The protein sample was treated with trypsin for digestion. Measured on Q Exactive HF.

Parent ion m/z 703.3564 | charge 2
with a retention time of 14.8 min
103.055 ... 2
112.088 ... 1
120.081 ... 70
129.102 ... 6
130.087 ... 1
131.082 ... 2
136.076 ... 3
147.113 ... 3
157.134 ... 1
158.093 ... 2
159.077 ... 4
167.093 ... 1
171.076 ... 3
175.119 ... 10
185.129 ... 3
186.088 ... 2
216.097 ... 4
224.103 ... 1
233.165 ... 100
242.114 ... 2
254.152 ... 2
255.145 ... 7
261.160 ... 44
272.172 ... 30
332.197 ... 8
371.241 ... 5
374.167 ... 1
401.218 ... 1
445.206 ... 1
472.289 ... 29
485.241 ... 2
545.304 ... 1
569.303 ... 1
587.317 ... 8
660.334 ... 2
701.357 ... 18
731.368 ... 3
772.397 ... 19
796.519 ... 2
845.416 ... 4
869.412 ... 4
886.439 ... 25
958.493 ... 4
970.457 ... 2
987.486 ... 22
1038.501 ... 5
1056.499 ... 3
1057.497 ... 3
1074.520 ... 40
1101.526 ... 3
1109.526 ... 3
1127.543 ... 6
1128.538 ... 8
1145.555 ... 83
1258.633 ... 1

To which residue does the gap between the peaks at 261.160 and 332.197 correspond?
Subtraction gives 71.037, which matches the residue mass of alanine (A) (71.037).

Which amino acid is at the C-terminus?
The residue is arginine (R).

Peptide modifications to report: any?
None.

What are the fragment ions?
233.17 [a2], 1145.56 [y11], 120.08 [F immonium], 261.16 [b2], 1074.52 [y10], 272.17 [y2], 472.29 [y4], 886.44 [y8], 987.49 [y9], 772.40 [y7], 701.36 [y6], 175.12 [y1], 332.20 [b3], 587.32 [y5], 1128.54 [y11-NH3], 255.15 [y2-NH3], 1127.54 [y11-H2O], 371.24 [y3], 216.10 [internal TN], 159.08 [internal AS], 869.41 [y8-NH3], 1057.50 [y10-NH3], 1056.50 [y10-H2O], 185.13 [internal IA], 158.09 [y1-NH3], 485.24 [y9-H2O 2+], 970.46 [y9-NH3], 186.09 [internal NA], 131.08 [internal AS-CO], 1258.63 [y12], 157.13 [internal IA-CO], 401.22 [b4-H2O], 374.17 [internal ASTN], 569.30 [y5-H2O], 112.09 [R-NH3 immonium]

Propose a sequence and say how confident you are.
FIASTNANDTVPR (high)

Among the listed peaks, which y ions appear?
y1, y2, y3, y4, y5, y6, y7, y8, y9, y10, y11 and y12.

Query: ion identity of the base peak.
For m/z 233.165, the assignment is a2: the first 2 residues (FI), charge 1+, minus CO.